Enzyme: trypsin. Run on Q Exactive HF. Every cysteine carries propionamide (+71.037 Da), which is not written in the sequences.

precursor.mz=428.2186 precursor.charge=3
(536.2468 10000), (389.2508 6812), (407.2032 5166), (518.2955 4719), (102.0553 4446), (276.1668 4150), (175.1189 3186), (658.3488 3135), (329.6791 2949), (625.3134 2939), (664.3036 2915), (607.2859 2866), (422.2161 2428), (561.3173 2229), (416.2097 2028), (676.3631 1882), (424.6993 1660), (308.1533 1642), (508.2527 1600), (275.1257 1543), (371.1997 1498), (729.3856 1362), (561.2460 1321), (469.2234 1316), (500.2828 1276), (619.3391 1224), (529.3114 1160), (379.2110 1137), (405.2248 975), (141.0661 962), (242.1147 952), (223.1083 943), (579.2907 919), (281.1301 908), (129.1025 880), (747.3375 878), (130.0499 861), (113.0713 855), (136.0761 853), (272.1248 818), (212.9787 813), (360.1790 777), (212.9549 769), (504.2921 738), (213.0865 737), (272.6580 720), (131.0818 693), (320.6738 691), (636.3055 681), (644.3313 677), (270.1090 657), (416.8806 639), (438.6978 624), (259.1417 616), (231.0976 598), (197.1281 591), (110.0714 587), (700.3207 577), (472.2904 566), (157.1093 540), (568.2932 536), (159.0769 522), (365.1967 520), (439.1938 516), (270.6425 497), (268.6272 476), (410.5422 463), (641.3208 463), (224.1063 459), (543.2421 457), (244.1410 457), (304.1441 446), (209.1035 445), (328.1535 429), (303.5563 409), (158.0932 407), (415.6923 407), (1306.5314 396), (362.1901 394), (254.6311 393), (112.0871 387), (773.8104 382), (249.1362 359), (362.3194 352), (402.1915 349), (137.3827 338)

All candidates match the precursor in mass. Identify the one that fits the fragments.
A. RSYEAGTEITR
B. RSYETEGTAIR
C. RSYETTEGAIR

A; RSYEAGTEITR.

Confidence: almost certain
Fragment annotation:
102.06: E immonium
112.09: R-NH3 immonium
131.08: internal GT-CO
136.08: Y immonium
141.07: internal GT-H2O
157.11: y1-H2O
158.09: y1-NH3
159.08: internal GT
175.12: y1
213.09: internal TE-H2O
231.10: internal TE
244.14: b2
259.14: y2-NH3
268.63: b4 2+
276.17: y2
304.14: b5 2+
329.68: y6-H2O 2+
365.20: y7-H2O 2+
379.21: a3
389.25: y3
407.20: b3
422.22: parent-H2O 3+
438.70: b8-H2O 2+
439.19: b8-NH3 2+
500.28: y4-H2O
508.25: a4
518.30: y4
536.25: b4
579.29: a5
607.29: b5
619.34: y5
658.35: y6-H2O
664.30: b6
676.36: y6
729.39: y7-H2O
747.34: b7-H2O